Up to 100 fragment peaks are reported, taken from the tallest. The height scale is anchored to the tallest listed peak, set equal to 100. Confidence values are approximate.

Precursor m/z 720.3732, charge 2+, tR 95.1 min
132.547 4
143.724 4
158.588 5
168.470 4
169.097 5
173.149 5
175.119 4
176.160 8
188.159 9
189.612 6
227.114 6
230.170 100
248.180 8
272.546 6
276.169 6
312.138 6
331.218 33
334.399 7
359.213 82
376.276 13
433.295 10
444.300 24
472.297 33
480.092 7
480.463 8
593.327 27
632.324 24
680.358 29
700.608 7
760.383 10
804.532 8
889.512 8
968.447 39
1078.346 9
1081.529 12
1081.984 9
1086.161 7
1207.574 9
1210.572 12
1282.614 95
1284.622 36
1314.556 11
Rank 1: [+229.1629]-EIC[+57.0215]QSC[+57.0215]GK[+229.1629]
Confidence: high, 99%
Modifications: a TMT 6/10/11-plex tag on the N-terminus, carbamidomethylation on C3, carbamidomethylation on C6 and a TMT 6/10/11-plex tag on K8
Molecular formula: C53[13C]8H104N14[15N]2O19S2
Calculated mass: 1438.7314 Da
Precursor error: +0.3 ppm
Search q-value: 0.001
Fragment annotation: {"376.276": "y1", "433.295": "y2", "593.327": "y3", "680.358": "y4", "968.447": "y6", "1081.529": "y7", "359.213": "b1", "472.297": "b2", "632.324": "b3", "760.383": "b4", "331.218": "a1", "444.300": "a2", "230.170": "tag ion"}

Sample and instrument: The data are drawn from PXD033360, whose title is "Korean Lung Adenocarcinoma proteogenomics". The sample originates from Homo sapiens. Experimental condition: material: lung tissue; clinical group: never-smoker lung adenocarcinoma without EGFR or ALK alteration; extract: tryptic peptides, high-pH reversed-phase fraction, global proteome; fraction: 11. The peptides result from digestion with trypsin. Tandem mass spectra were obtained on Q Exactive by means of HCD fragmentation.